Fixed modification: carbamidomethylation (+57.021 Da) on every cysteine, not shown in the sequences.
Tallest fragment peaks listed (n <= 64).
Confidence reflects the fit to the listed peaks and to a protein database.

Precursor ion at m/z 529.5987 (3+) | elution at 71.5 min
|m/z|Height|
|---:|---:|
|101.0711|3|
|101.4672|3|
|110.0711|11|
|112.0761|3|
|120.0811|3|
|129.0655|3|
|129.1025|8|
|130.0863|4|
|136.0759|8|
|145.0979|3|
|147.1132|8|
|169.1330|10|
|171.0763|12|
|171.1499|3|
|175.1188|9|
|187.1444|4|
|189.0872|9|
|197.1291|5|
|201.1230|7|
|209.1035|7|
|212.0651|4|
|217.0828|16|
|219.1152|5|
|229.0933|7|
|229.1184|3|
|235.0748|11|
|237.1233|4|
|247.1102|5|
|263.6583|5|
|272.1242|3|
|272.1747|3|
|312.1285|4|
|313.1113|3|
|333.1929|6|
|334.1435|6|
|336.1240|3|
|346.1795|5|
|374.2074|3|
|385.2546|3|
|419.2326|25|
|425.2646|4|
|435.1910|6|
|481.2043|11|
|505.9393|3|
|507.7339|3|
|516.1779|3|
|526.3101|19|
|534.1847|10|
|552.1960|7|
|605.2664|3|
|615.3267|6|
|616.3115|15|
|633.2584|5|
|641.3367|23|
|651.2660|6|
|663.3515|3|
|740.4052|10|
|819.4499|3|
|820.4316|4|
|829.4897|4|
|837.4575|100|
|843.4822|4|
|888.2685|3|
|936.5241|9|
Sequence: TDTSM[Oxidation]VVPVDTHIR [99%]
Mods: oxidation on M5 | Calculated mass: 1585.7770 Da | Precursor mass error: -1.7 ppm | Explained intensity: 65% | Protein match: Cytochrome c oxidase subunit 2 (COX2, P00410) | Taxon: Saccharomyces cerevisiae | Precursor neutral mass: 1585.774 Da | Specificity: one end was not made by the enzyme | Order not shown by the fragments: T1-D2, T3-M5, H12-I13
Interpreted peaks:
110.0711 → H immonium
169.1330 → int. VP-CO
175.1188 → y1
189.0872 → a2
197.1291 → int. VP
217.0828 → b2
219.1152 → int. M[Oxidation]V-CO
235.0748 → int. SM[Oxidation]
247.1102 → int. M[Oxidation]V
263.6583 → y4^2
334.1435 → int. SM[Oxidation]V
336.1240 → int. TSM[Oxidation]
346.1795 → int. M[Oxidation]VV
419.2326 → y7^2
425.2646 → y3
435.1910 → int. TSM[Oxidation]V
526.3101 → y4
534.1847 → b5-H2O
552.1960 → b5
633.2584 → b6-H2O
641.3367 → y5
651.2660 → b6
740.4052 → y6
819.4499 → y7-H2O
820.4316 → y7-NH3
837.4575 → y7
936.5241 → y8

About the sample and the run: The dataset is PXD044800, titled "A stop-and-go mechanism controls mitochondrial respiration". Sampled organism(s): Saccharomyces cerevisiae. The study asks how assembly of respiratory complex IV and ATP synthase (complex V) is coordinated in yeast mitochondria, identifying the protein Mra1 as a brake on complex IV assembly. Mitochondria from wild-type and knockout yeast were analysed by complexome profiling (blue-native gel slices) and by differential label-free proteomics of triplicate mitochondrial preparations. Sample conditions: material: mitochondria. The protease used was trypsin. Which instrument? Orbitrap Exploris 480.